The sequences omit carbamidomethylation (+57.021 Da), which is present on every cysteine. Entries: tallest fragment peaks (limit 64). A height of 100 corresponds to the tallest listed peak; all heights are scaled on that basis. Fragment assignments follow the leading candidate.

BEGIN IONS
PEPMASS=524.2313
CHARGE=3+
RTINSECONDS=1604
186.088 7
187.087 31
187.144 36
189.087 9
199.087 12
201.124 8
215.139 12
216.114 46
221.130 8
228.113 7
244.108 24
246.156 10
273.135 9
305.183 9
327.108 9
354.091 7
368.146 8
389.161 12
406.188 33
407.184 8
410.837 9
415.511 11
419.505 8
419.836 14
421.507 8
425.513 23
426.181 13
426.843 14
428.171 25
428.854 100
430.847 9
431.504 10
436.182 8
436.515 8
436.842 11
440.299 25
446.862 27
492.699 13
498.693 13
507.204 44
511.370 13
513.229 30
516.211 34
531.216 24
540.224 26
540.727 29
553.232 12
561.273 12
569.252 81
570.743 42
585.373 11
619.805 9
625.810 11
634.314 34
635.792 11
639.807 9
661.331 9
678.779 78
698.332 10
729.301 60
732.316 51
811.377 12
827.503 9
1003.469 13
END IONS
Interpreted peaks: y(2) = 246.156, y(3) = 406.188, y(4) = 569.252, y(5) = 732.316, y(8) = 1003.469, y(9)++ = 570.743, y(11)++ = 678.779, y(12)++ = 729.301, b(2) = 215.139, y(3)-NH3 = 389.161, a(2) = 187.144, SED[Cation:Na] internal = 354.091
Best hit: LTSEDSAIYYCAR with a sodium ion in place of a proton (+21.982 Da); the site is not settled
Conf.: about even
Competing matches: LTSEDSALYYCAR and a sodium ion in place of a proton (+21.982 Da), position not fixed by the fragments [about even]
I/L variants: identical fragment masses.

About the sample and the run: The proteins were cleaved with trypsin. Data were collected with HCD fragmentation on Q Exactive.